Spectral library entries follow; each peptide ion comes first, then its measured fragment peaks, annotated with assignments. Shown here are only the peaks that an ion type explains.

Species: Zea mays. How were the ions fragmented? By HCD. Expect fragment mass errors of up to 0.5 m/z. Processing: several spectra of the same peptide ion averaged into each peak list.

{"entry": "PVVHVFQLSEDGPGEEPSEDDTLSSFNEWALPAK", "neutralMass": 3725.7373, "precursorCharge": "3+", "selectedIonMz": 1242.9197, "peaks": {"129.20": [36, "y1-H2O"], "147.13": [25, "y1"], "169.10": [22, "a2"], "297.22": [21, "y3-H2O"], "315.23": [100, "y3"], "428.37": [26, "y4"], "433.30": [21, "b4"], "499.46": [22, "y5"], "532.32": [24, "b5"], "679.57": [20, "b6"], "685.59": [24, "y6"], "703.52": [79, "b13 2+"], "796.59": [20, "b15 2+"], "807.62": [24, "b7"], "920.65": [31, "b8"], "928.63": [21, "y8"], "1007.59": [25, "b9"], "1132.70": [19, "b21 2+"], "1136.67": [26, "b10"], "1162.77": [23, "y10"], "1249.66": [38, "y11"], "1250.69": [33, "y11 M+1"], "1251.67": [38, "b11"], "1252.64": [26, "b11 M+1"], "1308.86": [35, "b12"], "1720.99": [25, "b16"], "1722.00": [20, "b16 M+1"]}}
Chance of being right: 99%

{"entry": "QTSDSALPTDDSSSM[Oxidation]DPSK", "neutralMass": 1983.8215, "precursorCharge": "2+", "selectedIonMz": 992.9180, "peaks": {"147.10": [11, "y1"], "230.10": [8, "b2"], "331.16": [21, "y3"], "414.11": [13, "b4-H2O"], "429.14": [14, "y4-NH3"], "446.05": [8, "y4"], "502.14": [12, "b5-NH3"], "519.16": [8, "b5"], "572.14": [12, "b6-H2O"], "590.10": [9, "b6"], "698.35": [8, "y13 2+"], "703.23": [16, "b7"], "767.39": [9, "y7"], "854.32": [15, "y8"], "969.27": [12, "y9"], "983.83": [15, "precursor-H2O 2+"], "1185.40": [10, "y11"], "1218.46": [47, "b12"], "1219.36": [15, "b12 M+1"], "1282.45": [100, "y12"], "1283.42": [50, "y12 M+1"]}}
Chance of being right: 99%

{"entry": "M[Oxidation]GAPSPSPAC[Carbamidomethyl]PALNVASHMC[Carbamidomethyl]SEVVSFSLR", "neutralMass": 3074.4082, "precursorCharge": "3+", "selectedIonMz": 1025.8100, "peaks": {"157.09": [13, "y1-H2O"], "175.11": [19, "y1"], "205.09": [89, "b2"], "248.23": [13, "a3"], "276.19": [70, "b3"], "371.28": [13, "b8 2+"], "609.40": [20, "y5"], "708.52": [14, "y6"], "726.61": [11, "y12 2+"], "807.55": [15, "y7"], "811.84": [44, "y22 3+"], "873.18": [50, "y24 3+ or b18-NH3 2+"], "934.57": [34, "y26 3+"], "1004.14": [12, "y18 2+"], "1052.83": [77, "y19 2+"], "1132.90": [32, "y20 2+"], "1183.66": [24, "y10"], "1216.87": [95, "y22 2+"], "1309.01": [83, "y24 2+"], "1314.70": [22, "y11"], "1315.72": [13, "y11 M+1"], "1401.06": [100, "y26 2+"], "1451.81": [13, "y12"], "1452.85": [14, "y12 M+1"], "1538.81": [18, "y13"], "1539.85": [15, "y13 M+1"], "1609.81": [24, "y14"], "1610.82": [19, "y14 M+1"]}}
Chance of being right: 99%

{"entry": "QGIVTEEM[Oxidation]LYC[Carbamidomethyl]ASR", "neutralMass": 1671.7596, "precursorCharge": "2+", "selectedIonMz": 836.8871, "peaks": {"158.04": [9, "a2 or y1-NH3"], "271.10": [11, "a3"], "299.05": [100, "b3"], "380.13": [16, "b4-H2O"], "398.13": [14, "b4"], "482.15": [12, "b5-NH3"], "493.17": [38, "y4"], "656.25": [43, "y5"], "769.32": [28, "y6"], "770.29": [9, "y6 M+1"], "828.01": [54, "precursor-H2O 2+"], "916.32": [19, "y7"], "917.34": [7, "y7 M+1"], "1045.35": [30, "y8"], "1174.38": [28, "y9"], "1175.41": [14, "y9 M+1"], "1257.51": [5, "y10-H2O"], "1275.46": [62, "y10"], "1276.43": [29, "y10 M+1"], "1374.54": [32, "y11"], "1375.51": [18, "y11 M+1"]}}
Chance of being right: 99%